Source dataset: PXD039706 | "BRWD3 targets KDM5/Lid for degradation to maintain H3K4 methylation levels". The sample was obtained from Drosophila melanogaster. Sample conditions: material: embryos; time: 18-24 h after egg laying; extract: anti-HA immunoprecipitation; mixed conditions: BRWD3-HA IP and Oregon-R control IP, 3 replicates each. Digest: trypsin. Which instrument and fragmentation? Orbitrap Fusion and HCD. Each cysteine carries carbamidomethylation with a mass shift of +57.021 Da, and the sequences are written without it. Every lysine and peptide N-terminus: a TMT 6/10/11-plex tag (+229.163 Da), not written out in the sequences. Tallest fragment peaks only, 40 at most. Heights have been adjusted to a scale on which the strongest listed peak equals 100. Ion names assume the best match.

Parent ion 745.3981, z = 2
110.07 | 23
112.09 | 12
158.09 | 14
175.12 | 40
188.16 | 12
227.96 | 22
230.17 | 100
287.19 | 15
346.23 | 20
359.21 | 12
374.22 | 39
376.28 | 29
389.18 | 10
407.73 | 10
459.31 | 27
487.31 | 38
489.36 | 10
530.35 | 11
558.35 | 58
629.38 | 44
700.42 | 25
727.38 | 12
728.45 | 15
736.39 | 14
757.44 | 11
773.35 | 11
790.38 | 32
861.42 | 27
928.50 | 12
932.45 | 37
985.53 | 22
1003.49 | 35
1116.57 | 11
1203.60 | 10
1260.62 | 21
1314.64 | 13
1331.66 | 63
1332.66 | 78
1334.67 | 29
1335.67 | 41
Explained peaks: y1 (175.12), y10 (790.38), y11 (861.42), y12 (932.45), y13 (1003.49), y14 (1116.57), y15 (1203.60), b1 (287.19), b2 (374.22), b3 (487.31), b4 (558.35), b5 (629.38), b6 (700.42), b7 (757.44), b10 (928.50), b11 (985.53), y1-NH3 (158.09), y4-NH3 (389.18), y10-NH3 (773.35), a2 (346.23), a3 (459.31), a4 (530.35), precursor-H2O++ (736.39), immonium R-NH3 (112.09), whole tag (230.17)
Candidate: GSLAAAGGGGGVGSSR (firm)
Modifications: only the fixed ones; Chemical formula: C57[13C]4H105N20[15N]O22; Calculated monoisotopic mass: 1488.7848 Da; Precursor error: -2.1 ppm; Intensity explained: 63%; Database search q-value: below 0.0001; From protein: Ubiquitin carboxyl-terminal hydrolase 16/45 (Usp16-45, Q9W4C3); Position in protein: 225-240; Neutral mass: 1488.782 Da